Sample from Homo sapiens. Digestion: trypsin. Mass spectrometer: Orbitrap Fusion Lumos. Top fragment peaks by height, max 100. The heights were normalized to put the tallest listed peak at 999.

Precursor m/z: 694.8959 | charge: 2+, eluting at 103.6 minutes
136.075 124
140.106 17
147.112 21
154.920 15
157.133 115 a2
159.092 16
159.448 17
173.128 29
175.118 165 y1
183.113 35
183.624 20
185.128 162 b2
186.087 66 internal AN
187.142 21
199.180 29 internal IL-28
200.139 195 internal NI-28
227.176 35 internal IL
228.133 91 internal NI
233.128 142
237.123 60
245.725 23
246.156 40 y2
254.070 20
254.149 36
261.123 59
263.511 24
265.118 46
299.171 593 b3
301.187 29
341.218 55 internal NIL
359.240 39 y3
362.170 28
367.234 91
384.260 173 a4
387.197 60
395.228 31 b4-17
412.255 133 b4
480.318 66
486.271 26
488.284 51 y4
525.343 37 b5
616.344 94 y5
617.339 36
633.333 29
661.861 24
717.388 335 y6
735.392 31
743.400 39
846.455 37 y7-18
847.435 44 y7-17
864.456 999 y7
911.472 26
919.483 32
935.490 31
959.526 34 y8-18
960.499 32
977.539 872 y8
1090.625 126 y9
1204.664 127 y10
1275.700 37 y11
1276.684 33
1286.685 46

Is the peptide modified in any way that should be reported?
No modification to report.

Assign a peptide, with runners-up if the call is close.
1. LANILFTQELAR, near certain, 99%